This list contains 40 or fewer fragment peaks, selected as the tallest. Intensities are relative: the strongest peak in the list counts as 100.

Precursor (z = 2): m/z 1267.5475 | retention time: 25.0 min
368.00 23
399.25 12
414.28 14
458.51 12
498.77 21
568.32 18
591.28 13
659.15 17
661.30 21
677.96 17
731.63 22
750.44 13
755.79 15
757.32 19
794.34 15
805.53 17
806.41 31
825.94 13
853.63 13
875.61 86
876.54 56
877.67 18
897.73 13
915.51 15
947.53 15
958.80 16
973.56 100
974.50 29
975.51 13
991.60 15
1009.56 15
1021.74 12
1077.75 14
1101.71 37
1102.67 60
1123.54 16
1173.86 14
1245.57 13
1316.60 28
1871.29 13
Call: SGTADSTGPNDAGSGASPGAAGSGPTSGDK, 60%
Measured neutral mass: 2533.080 Da
Peak assignments: 414.28: b5-H2O, 659.15: y16++ or b8-H2O, 661.30: y7, 805.53: y9, 947.53: y11, 1101.71: y13, 1316.60: y16

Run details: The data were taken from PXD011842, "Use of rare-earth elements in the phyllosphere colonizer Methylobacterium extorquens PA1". This one is from Methylorubrum extorquens PA1. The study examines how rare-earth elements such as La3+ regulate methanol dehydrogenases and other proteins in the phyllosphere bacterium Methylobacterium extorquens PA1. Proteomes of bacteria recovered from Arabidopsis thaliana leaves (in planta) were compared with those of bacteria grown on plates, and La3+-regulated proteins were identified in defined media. Protein digestion was performed with trypsin. The instrument was Orbitrap Fusion, and the fragmentation method was HCD. Fragment tolerance: 0.5 m/z.